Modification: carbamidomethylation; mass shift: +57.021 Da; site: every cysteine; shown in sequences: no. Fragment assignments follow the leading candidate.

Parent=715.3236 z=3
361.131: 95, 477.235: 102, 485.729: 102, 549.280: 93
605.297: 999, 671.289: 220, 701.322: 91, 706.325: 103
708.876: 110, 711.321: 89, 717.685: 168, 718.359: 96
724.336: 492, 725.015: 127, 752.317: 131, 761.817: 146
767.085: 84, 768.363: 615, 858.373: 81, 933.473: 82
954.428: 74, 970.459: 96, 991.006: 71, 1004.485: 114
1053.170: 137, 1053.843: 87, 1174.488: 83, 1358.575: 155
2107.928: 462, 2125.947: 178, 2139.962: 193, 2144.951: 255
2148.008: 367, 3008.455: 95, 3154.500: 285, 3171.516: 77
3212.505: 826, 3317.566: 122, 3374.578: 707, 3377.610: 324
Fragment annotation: b4 361.131; y5 477.235; y10^2 485.729; y7 605.297; b14-17^2 761.817; y8 768.363; y10 970.459; b11 1174.488; b13-18 1358.575
Putative IDs:
- GSESSKPW(diox)PDATTYGAGSASR 35%
Observed mass: 2142.949 Da

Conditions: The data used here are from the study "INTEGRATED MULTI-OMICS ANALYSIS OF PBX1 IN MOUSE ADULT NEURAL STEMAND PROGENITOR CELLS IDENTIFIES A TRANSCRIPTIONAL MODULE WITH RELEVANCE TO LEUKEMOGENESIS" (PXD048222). The material is from Mus musculus. Protease for the digest: trypsin. MS used: timsTOF Pro 2. Fragment peaks have been charge-reduced to 1+ wherever their charge could be determined.